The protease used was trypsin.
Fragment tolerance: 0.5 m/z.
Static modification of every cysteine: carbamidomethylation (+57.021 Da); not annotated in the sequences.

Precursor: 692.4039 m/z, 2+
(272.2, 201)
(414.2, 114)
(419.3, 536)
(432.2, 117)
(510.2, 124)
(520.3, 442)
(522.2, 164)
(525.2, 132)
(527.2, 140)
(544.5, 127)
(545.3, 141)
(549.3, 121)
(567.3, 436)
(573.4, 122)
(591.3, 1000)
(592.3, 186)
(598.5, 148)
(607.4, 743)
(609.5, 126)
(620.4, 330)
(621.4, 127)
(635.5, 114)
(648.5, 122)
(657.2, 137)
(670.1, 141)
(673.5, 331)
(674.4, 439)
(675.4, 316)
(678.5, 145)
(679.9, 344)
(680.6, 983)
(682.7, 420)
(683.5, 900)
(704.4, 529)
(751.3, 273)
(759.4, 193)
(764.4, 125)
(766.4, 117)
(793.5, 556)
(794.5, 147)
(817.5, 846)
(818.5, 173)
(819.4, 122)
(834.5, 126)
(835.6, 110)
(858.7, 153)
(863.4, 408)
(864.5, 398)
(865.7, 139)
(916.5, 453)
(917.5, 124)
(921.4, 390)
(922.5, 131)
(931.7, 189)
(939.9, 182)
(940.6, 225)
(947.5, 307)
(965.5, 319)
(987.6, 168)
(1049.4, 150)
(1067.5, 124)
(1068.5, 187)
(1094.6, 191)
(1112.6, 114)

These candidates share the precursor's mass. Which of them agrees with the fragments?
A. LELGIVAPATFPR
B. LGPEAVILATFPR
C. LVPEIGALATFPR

B - LGPEAVILATFPR. For the b and y ions, the match counts are 11 for A, 16 for B and 12 for C.

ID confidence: secure
Peak labels:
m/z 591.3: y5
m/z 683.5: p-H2O^2
m/z 817.5: y7
m/z 607.4: y11^2
m/z 793.5: b8
m/z 419.3: y3
m/z 704.4: y6
m/z 916.5: y8
m/z 520.3: y4
m/z 567.3: b6
m/z 965.5: b10
m/z 947.5: b10-H2O
m/z 272.2: y2
m/z 1094.6: b11-H2O
m/z 592.3: y5 isotope
m/z 818.5: y7 isotope
m/z 987.6: y9
m/z 794.5: b8 isotope
m/z 917.5: y8 isotope
m/z 549.3: b6-H2O
m/z 1112.6: b11